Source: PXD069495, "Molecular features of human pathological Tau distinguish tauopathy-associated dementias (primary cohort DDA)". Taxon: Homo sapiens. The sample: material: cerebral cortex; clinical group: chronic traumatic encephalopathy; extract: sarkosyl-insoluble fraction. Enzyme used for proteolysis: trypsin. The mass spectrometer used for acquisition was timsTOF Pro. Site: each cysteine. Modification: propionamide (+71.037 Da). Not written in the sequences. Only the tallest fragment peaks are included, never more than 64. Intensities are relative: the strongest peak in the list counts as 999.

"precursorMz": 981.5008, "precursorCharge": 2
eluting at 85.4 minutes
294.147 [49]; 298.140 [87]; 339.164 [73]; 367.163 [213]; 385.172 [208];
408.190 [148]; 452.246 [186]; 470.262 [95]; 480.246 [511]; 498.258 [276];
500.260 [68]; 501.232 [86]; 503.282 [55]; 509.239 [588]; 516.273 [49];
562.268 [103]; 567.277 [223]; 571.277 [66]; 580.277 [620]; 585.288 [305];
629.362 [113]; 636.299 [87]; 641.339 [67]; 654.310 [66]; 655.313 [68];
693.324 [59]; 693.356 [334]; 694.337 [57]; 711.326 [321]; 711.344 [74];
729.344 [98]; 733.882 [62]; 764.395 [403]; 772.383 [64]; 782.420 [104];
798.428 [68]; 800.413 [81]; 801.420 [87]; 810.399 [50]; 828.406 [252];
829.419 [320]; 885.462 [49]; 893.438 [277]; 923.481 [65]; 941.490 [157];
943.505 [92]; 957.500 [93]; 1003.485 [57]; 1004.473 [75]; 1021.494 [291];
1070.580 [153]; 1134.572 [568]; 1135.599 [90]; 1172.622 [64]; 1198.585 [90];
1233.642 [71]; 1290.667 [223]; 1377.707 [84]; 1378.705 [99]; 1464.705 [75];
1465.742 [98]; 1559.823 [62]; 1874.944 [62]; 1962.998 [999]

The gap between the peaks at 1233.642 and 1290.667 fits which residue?
gap=57.025; residue=glycine (G); residue mass=57.021

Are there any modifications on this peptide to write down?
Yes. To report: cyclisation to pyroglutamate on the N-terminus and oxidation on M18.

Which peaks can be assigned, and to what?
* 294.15 = y2 +M(+15.99)K
* 408.19 = y3 +N
* 509.24 = y4 +T
* 580.28 = y5 +A
* 693.36 = y6 +L
* 764.40 = y7 +A
* 893.44 = y8 +E
* 1021.49 = y9 +Q
* 1134.57 = y10 +I
* 1233.64 = y11 +V
* 1290.67 = y12 +G
* 1377.71 = y13 +S
* 298.14 = b3 +(-17.03)-QVS
* 385.17 = b4 +S
* 498.26 = b5 +L
* 585.29 = b6 +S
* 729.34 = b8 +SG
* 828.41 = b9 +V
* 941.49 = b10 +I
* 1198.59 = b12 +QE
* 516.27 = y5-CH4SO
* 562.27 = y5-H2O
* 629.36 = y6-CH4SO
* 957.50 = y9-CH4SO
* 1003.49 = y9-H2O
* 1004.47 = y9-NH3
* 1070.58 = y10-CH4SO
* 1559.82 = y15-H2O
* 367.16 = b4-H2O
* 480.25 = b5-H2O
* 567.28 = b6-H2O
* 654.31 = b7-H2O
* 711.33 = b8-H2O
* 810.40 = b9-H2O
* 923.48 = b10-H2O
* 470.26 = a5
* 800.41 = a9
* 1378.71 = y13 iso1

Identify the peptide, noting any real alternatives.
1. (-17.03)-QVSSLSSGVIQEALATNM(+15.99)K (99%)

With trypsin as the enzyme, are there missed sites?
Count: 0.

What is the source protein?
Microtubule-actin cross-linking factor 1, isoforms 1/2/3/4/5 (MACF1, Q9UPN3), residues 4139 to 4157.

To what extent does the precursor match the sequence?
The theoretical m/z is 981.4961, which gives an error of +4.8 ppm.

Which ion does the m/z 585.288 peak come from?
Ion b6 is the peak at m/z 585.288: the first 6 residues (QVSSLS), charge 1+.